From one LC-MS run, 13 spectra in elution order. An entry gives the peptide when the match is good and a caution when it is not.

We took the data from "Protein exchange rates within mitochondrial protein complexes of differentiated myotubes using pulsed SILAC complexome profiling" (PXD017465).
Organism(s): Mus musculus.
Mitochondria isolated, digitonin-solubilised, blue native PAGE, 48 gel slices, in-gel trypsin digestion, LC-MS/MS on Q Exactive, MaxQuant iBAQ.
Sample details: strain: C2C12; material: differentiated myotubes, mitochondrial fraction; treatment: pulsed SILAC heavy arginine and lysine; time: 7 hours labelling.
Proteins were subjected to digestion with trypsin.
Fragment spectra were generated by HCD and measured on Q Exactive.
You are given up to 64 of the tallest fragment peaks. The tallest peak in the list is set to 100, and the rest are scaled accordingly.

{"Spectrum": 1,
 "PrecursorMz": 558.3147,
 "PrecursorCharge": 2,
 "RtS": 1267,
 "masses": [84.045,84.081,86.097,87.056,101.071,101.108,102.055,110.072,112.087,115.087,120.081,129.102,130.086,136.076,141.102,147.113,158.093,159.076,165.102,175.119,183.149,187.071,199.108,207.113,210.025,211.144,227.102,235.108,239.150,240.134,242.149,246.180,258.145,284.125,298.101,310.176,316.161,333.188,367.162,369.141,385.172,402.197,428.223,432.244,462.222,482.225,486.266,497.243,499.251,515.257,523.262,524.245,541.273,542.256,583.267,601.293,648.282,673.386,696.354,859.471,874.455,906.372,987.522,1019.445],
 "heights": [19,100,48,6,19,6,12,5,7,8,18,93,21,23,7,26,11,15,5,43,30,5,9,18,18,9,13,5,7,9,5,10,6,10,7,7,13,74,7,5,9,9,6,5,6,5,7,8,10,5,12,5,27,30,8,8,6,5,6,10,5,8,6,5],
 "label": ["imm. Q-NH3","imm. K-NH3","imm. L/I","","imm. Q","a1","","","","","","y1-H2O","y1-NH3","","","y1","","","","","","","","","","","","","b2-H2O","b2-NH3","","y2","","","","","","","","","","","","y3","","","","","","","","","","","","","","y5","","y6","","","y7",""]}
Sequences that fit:
1. KQWLQE(cam)VK - favoured

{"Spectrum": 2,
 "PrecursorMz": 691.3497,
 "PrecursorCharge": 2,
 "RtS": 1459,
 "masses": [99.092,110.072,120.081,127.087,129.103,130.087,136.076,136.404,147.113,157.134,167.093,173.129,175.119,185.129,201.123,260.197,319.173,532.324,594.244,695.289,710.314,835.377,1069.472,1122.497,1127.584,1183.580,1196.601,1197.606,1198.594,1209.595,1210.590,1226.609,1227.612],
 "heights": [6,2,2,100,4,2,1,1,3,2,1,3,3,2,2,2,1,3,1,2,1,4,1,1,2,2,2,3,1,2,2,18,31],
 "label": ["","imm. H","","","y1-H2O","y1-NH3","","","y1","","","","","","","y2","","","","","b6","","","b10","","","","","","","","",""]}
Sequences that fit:
1. (cam)-SDEIHASLPDLK - outside chance
2. SDEIH(cam)ASLPDLK - outside chance
3. SD(cam)EIHASLPDLK - outside chance
4. SDE(cam)IHASLPDLK - outside chance
The peaks do not settle the modification site.

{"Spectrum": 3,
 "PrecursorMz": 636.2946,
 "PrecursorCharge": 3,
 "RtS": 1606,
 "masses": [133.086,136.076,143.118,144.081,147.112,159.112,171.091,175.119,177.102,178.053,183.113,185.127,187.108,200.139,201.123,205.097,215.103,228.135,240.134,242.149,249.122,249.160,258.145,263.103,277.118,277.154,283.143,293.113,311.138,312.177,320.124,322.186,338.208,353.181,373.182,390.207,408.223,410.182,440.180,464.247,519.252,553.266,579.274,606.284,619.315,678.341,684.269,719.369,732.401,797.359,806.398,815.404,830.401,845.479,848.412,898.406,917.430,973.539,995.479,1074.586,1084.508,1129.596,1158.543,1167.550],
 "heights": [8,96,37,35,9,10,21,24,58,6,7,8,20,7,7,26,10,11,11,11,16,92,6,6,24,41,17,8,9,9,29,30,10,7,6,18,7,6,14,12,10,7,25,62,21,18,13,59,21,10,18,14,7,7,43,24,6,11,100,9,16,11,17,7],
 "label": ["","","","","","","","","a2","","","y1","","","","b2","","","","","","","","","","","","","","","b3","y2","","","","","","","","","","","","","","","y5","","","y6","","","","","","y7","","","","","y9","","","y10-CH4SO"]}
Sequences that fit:
1. GFDVASVM(ox)SVTLSC(cam)DHR(+10) - probable
Elemental formula: C72[13C]6H125N19[15N]4O28S2; Calculated monoisotopic mass: 1905.8589 Da; Order not fixed by the main ion series: G1-F2, V4-M8, S9-V10, S13-D15

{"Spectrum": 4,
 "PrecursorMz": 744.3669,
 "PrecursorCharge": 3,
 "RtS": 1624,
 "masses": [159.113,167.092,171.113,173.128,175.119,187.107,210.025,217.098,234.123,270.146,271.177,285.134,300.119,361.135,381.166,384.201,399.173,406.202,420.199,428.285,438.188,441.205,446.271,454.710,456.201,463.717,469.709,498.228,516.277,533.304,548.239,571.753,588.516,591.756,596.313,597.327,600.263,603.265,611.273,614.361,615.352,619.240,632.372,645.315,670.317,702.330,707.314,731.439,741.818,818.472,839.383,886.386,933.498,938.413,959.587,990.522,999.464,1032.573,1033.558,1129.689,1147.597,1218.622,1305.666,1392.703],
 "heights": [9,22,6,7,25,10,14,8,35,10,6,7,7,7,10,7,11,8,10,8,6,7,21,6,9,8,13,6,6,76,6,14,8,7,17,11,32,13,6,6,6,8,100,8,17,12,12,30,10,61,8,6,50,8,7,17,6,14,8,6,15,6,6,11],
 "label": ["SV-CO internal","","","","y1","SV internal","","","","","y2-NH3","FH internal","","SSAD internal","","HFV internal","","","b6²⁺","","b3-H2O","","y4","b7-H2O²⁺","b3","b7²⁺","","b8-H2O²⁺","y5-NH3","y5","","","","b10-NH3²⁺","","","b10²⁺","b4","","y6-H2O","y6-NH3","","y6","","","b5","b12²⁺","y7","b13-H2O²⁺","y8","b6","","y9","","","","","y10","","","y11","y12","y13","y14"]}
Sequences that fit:
1. (cam)-NFHFVHSSADVDSVVSGTLR - outside chance
2. NFH(cam)FVHSSADVDSVVSGTLR - outside chance
The peaks do not settle the modification site.

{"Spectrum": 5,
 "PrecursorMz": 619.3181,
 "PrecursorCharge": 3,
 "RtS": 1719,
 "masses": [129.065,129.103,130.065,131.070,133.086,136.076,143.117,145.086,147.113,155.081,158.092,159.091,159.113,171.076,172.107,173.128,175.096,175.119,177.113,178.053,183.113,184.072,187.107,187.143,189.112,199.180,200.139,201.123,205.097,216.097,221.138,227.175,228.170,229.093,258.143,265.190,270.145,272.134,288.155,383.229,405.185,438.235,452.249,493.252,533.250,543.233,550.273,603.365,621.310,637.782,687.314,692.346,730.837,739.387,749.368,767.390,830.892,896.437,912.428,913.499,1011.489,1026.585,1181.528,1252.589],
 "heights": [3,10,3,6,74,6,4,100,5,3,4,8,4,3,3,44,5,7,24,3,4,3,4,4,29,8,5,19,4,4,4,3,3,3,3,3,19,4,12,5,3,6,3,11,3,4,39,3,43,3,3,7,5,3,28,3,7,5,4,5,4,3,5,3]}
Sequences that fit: none found

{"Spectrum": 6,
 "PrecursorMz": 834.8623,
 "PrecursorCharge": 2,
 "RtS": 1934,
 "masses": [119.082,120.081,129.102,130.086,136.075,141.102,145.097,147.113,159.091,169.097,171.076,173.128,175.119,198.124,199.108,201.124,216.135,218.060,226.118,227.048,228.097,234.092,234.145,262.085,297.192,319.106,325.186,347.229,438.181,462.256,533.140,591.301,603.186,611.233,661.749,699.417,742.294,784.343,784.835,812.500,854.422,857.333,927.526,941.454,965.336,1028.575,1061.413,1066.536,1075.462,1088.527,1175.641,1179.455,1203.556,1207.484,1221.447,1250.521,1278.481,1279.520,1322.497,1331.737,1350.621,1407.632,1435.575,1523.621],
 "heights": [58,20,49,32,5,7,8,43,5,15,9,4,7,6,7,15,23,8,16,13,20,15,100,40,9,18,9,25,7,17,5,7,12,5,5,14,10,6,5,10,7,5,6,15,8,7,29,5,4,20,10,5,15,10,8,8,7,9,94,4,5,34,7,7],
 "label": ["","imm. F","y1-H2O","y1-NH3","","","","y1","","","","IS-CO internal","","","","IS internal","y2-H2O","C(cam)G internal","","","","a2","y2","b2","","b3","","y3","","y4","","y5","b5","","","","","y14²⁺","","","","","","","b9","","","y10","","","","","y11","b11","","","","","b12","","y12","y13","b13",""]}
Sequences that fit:
1. TC(cam)GFDFSGALEDISK, carrying a sodium ion in place of a proton (+21.982 Da) at an undetermined site - probable

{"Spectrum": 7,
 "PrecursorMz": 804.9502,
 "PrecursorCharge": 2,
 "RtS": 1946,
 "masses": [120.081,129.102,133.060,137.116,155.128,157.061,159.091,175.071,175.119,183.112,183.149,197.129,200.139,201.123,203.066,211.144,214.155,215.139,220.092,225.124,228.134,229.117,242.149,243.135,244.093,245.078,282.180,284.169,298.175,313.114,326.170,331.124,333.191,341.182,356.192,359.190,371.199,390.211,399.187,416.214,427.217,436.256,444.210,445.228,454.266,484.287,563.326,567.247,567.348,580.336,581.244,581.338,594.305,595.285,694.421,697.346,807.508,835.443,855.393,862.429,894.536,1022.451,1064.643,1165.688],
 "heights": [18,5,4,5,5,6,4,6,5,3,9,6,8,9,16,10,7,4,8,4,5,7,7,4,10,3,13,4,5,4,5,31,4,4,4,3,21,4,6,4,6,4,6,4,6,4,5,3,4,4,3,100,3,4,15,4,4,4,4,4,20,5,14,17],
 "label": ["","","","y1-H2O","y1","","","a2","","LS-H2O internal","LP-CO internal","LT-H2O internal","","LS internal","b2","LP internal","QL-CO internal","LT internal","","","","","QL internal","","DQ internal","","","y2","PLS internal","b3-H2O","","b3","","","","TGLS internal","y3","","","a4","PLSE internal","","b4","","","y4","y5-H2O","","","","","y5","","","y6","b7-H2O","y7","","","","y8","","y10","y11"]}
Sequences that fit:
1. SDQLTGLSLLPLSEK(+8) - secure
Elemental formula: C64[13C]6H121N15[15N]2O25; Calculated monoisotopic mass: 1607.8862 Da; Order not fixed by the main ion series: S1-D2, G6-L7

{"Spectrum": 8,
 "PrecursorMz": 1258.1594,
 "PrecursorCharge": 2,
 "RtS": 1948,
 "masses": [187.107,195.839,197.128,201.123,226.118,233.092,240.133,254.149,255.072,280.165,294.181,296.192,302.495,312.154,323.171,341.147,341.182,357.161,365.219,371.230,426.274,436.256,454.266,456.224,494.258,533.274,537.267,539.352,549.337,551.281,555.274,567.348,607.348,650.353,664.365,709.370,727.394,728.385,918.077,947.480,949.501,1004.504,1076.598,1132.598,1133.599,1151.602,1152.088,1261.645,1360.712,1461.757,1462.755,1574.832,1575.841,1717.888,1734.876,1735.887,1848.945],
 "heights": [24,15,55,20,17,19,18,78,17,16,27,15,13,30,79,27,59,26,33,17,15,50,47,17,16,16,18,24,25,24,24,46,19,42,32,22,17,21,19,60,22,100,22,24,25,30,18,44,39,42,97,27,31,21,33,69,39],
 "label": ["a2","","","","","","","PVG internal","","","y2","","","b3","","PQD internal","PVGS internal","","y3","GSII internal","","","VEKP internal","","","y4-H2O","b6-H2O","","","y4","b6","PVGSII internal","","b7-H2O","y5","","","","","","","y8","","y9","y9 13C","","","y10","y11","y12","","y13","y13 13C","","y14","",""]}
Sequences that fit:
1. DVPVGSIIC(cam)ITVEKPQDIE(cam)AFK - favoured
2. DVPVGSIIC(cam)ITVEKPQD(cam)IEAFK - outside chance
The peaks do not settle the modification site.

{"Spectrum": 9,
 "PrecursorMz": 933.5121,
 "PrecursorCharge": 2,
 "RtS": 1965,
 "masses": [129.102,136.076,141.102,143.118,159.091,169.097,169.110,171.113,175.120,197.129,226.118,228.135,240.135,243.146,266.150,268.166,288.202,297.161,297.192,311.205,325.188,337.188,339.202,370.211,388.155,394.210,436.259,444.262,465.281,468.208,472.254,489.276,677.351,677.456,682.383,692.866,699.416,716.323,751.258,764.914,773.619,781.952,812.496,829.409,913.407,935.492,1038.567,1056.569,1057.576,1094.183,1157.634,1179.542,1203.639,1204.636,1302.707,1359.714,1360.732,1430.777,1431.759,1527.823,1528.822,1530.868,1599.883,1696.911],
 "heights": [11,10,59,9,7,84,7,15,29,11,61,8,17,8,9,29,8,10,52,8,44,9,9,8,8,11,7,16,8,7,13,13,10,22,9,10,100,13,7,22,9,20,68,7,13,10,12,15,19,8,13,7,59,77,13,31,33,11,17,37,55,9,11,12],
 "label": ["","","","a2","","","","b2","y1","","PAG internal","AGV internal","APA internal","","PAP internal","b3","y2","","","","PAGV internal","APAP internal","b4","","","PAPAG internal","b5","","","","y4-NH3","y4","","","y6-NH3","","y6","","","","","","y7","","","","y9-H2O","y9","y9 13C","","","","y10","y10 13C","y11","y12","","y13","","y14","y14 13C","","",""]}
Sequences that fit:
1. VAPAPAGVFT(fo)DIPISNIR - probable
Elemental formula: C85H136N22O25; Calculated monoisotopic mass: 1865.0047 Da; Order not fixed by the main ion series: V1-A2, T10-D11, P13-I14, S15-N16

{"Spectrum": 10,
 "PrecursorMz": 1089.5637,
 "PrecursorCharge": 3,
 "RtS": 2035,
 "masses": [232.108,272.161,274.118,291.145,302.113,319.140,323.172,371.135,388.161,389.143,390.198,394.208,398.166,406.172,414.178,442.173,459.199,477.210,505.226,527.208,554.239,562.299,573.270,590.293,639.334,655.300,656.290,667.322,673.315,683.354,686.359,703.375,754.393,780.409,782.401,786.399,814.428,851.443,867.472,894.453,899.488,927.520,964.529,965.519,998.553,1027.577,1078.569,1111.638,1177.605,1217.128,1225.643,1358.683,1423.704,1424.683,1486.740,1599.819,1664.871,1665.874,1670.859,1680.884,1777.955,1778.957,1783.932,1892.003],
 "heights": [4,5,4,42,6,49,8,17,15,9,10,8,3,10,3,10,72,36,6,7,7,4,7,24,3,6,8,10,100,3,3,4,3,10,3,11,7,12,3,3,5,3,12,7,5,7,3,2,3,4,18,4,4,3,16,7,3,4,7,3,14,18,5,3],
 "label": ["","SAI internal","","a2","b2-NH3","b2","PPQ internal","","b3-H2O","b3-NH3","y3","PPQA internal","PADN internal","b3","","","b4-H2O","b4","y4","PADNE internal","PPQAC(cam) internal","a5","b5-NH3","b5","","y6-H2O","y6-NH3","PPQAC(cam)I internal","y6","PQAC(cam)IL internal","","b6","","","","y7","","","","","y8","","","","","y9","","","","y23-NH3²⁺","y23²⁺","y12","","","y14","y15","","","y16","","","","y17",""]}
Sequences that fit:
1. (cam)-NFSAIINPPQAC(cam)ILAIGASEDKLIPADNEK - favoured

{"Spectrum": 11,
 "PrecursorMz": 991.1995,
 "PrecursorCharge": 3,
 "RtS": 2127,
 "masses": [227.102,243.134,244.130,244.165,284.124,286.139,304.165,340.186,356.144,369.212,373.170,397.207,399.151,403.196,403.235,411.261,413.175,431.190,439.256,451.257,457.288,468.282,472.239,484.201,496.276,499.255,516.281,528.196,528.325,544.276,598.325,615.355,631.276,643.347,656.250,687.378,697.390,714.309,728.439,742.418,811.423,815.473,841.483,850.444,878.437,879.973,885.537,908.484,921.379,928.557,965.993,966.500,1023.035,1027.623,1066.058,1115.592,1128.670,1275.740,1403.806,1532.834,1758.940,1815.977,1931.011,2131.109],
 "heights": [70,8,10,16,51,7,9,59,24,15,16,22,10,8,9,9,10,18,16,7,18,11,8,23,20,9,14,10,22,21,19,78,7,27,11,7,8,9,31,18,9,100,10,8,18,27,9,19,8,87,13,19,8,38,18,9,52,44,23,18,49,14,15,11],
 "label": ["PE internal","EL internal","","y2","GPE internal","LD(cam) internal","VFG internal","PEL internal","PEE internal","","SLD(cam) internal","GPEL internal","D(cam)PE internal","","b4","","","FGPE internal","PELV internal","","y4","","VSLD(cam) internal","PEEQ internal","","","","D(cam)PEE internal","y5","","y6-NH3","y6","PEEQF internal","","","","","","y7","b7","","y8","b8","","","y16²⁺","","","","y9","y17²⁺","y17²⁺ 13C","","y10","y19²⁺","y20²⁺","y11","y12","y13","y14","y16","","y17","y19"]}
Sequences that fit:
1. VVFGPELVSLD(cam)PEEQFTVLSLSAGRPK - favoured
2. VVFGPELVSLDPE(cam)EQFTVLSLSAGRPK - outside chance
The peaks do not settle the modification site.

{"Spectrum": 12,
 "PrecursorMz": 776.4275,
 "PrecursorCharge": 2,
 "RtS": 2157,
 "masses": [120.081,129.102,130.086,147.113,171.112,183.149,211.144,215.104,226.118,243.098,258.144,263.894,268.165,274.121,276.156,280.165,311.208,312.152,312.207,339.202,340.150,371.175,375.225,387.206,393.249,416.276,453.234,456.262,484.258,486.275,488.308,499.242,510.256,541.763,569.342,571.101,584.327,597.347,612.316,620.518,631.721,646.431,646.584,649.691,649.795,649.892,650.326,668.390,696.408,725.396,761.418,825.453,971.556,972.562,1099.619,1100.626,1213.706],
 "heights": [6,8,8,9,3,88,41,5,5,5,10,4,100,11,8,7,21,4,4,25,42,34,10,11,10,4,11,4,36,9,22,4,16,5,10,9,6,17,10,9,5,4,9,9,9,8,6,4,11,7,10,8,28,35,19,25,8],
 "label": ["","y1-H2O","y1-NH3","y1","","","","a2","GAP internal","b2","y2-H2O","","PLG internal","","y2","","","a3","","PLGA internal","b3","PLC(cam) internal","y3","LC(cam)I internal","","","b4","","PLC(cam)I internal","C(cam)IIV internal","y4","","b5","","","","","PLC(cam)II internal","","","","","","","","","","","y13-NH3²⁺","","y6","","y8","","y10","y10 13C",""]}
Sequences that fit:
1. (fo)-DVPLGAPLC(cam)IIVEK - probable
Elemental formula: C70H118N16O21S; Calculated monoisotopic mass: 1550.8378 Da; Order not fixed by the main ion series: D1-V2, P7-L8, C9-I10

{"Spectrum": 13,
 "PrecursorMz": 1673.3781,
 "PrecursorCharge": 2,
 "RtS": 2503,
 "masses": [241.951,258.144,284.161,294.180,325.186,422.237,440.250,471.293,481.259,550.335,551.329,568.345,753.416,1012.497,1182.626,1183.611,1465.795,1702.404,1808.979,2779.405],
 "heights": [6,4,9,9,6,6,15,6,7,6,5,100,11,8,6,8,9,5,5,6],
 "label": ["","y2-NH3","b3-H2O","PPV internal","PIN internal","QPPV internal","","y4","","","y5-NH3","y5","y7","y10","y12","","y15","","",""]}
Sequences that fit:
1. STLITDGSSPINLFNTAFGLLGLGSDGQPPVQK isolated at M+1 - uncertain